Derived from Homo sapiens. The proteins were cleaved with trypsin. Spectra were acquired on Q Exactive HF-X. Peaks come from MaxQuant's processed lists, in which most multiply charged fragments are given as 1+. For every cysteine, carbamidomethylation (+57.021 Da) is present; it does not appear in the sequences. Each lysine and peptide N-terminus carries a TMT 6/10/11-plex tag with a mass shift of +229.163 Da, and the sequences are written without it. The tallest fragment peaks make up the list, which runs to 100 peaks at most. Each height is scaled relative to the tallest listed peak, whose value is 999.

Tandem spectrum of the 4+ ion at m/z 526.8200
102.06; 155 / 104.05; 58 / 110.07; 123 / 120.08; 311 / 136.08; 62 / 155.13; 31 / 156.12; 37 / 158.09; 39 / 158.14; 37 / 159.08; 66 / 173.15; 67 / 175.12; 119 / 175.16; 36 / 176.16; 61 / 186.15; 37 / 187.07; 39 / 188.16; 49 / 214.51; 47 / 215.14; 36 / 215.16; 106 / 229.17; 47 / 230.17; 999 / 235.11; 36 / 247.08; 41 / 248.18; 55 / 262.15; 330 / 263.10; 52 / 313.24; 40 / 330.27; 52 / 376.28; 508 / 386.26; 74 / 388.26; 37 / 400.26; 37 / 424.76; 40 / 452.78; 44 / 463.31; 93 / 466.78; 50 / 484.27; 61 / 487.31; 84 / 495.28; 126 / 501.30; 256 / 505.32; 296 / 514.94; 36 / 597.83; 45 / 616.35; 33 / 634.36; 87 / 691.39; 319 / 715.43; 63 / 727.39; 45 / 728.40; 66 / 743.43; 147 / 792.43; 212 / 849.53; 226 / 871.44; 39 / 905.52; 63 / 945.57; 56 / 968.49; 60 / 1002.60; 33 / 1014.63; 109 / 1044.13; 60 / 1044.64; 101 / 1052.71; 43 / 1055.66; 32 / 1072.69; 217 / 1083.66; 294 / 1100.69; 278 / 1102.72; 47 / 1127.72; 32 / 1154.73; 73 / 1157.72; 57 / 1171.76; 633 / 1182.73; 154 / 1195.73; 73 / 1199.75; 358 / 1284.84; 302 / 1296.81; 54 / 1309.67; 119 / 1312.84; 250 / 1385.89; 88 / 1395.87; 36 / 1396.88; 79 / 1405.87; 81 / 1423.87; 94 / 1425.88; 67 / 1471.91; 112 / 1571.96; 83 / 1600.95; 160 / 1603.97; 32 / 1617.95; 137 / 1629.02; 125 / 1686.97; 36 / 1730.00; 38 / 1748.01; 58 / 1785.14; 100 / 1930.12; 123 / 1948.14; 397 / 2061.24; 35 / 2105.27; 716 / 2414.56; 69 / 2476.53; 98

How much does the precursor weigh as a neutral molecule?
2103.251 Da. Working: subtract the proton mass 1.00728 from the m/z, then multiply by 4.

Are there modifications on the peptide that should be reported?
No.

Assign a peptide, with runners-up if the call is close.
1) RDLEKVLTGEEK (0.99)

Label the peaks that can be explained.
{"376.28": "y1", "505.32": "y2", "634.36": "y3", "691.39": "y4", "792.43": "y5", "905.52": "y6", "1603.97": "y10", "501.30": "b2", "743.43": "b4", "1100.69": "b5", "1199.75": "b6", "1312.84": "b7", "487.31": "y2-18", "616.35": "y3-18", "484.27": "b2-17", "1083.66": "b5-17", "1182.73": "b6-17", "1395.87": "b8-18", "715.43": "a4", "1072.69": "a5", "1171.76": "a6", "1284.84": "a7", "102.06": "immonium E", "230.17": "cleaved tag"}

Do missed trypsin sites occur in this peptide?
Count: 2. Location: after R1 and K5.

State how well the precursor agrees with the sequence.
That is an error of 0.0 ppm, since the calculated m/z is 526.8200.